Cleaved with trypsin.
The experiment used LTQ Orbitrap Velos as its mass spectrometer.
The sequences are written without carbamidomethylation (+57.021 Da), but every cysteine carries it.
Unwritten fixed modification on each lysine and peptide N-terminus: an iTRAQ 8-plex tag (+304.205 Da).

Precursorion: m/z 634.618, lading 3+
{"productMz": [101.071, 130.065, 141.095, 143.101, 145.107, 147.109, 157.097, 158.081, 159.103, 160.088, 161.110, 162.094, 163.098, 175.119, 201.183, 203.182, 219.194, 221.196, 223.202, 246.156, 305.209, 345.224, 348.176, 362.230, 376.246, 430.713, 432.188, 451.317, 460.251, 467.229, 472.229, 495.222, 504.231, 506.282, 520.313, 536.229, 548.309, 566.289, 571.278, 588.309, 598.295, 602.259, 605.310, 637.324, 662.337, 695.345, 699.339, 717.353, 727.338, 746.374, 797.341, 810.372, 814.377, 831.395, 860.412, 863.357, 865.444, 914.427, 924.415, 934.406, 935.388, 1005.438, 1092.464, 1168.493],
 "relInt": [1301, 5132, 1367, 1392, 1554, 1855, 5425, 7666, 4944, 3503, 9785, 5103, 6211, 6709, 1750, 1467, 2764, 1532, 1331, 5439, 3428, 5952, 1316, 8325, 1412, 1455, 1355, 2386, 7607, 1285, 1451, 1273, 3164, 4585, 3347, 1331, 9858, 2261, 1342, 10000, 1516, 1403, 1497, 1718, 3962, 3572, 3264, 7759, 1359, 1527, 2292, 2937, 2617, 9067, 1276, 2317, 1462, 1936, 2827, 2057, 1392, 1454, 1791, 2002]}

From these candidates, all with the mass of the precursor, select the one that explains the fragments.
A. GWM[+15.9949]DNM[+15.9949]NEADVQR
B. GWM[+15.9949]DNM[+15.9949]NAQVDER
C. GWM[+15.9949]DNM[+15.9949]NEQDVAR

Option C, GWM[+15.9949]DNM[+15.9949]NEQDVAR. The matched b and y ions number 10 for A, 9 for B and 13 for C.

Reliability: confident
Peak assignments: 101.071 imm(Q) | 175.119 y1 | 246.156 y2 | 345.224 y3 | 362.230 b1 | 460.251 y4 | 520.313 a2 | 548.309 b2 | 571.278 y5-NH3 | 588.309 y5 | 695.345 b3 | 699.339 y6-H2O | 717.353 y6 | 746.374 b4-CH4SO | 810.372 b4 | 814.377 y7-NH3 | 831.395 y7 | 914.427 y8-CH4SO | 924.415 b5 | 1092.464 y9